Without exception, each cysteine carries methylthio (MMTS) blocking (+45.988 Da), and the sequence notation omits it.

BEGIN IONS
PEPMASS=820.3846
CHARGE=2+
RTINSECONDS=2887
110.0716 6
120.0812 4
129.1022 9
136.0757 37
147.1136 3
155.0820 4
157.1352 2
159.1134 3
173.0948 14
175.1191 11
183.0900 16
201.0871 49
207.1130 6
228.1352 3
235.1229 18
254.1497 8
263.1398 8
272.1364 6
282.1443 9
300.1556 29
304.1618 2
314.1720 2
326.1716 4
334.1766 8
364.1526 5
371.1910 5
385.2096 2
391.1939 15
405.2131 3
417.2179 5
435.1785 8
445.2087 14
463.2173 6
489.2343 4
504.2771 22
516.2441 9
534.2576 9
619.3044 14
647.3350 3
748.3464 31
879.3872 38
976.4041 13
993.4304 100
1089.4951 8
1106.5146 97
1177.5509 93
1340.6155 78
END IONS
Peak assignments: y1 +R 175.12 | y2 +E 304.16 | y3 +S 391.19 | y4 +I 504.28 | y5 +D 619.30 | y6 +E 748.35 | y7 +M 879.39 | y8 +N 993.43 | y9 +L 1106.51 | y10 +A 1177.55 | y11 +Y 1340.62 | b2 +EA 201.09 | b3 +V 300.16 | b4 +Y 463.22 | b5 +A 534.26 | b6 +L 647.34 | y8-NH3 976.40 | y9-NH3 1089.50 | b3-H2O 282.14 | b4-H2O 445.21 | b5-H2O 516.24 | a2 173.09 | LN internal 228.14 | VY internal 263.14 | AVY internal 334.18 | AVYA internal 405.21 | imm. Y 136.08
Best candidate: EAVYALNMEDISER
Conf.: high, 99%
Modified residues: none
Elemental formula: C69H110N18O26S
Calculated monoisotopic mass: 1638.7559 Da
Error: -0.8 ppm
Matched intensity: 86%
Bond coverage: 12 of 13
Measured neutral mass: 1638.755 Da
Residues the ladder does not order: E1-A2

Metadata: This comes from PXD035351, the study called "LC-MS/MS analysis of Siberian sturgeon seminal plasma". Taxonomy: Acipenser baerii. The sample: material: seminal plasma; treatment: LH-RH injection. Protease for the digest: trypsin. The mass spectrometer used for acquisition was Orbitrap Exploris 480.